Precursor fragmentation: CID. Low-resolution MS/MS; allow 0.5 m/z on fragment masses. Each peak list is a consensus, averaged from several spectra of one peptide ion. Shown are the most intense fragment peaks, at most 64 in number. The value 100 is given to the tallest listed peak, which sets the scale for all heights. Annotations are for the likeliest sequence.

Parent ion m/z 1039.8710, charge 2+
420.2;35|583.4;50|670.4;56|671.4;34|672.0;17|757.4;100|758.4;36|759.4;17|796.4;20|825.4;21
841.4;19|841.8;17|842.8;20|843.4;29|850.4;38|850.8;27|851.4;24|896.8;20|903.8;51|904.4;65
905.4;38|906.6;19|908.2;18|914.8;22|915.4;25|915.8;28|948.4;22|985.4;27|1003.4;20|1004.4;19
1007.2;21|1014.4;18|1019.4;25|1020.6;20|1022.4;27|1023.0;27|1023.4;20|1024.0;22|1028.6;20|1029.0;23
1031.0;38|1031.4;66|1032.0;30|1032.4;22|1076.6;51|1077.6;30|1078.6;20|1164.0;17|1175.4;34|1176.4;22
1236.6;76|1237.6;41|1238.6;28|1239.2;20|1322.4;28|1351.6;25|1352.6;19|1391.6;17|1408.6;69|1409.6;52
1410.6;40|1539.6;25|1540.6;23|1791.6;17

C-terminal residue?
Arginine, symbol R.

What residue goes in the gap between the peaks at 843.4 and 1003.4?
The step is 160.0; cysteine (C) with carbamidomethylation has residue mass 160.0 and matches it.

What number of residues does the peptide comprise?
17 residues in total.

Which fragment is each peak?
420.2 is y3, 583.4 is y4, 670.4 is y5, 757.4 is y6, 758.4 is y6 13C, 825.4 is b7-18, 841.4 is y14-18^2+, 843.4 is b7, 850.4 is y14^2+, 904.4 is y7, 905.4 is y7 13C, 985.4 is b8-18, 1003.4 is b8, 1019.4 is y8, 1020.6 is y8 13C, 1031.0 is precursor-18^2+, 1076.6 is y9, 1077.6 is y9 13C, 1175.4 is b10, 1176.4 is b10 13C, 1236.6 is y10, 1237.6 is y10 13C, 1322.4 is b11, 1351.6 is y11, 1352.6 is y11 13C, 1391.6 is y12-17 or b12-18, 1408.6 is y12, 1539.6 is y13, 1540.6 is y13 13C

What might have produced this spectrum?
SYEC[Carbamidomethyl]MGDC[Carbamidomethyl]GDFSSYMNR
How sure: 99%
Next best: none

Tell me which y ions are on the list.
y3, y4, y5, y6, y7, y8, y9, y10, y11, y12, y13 and y14.

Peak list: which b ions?
b7, b8, b10 and b11.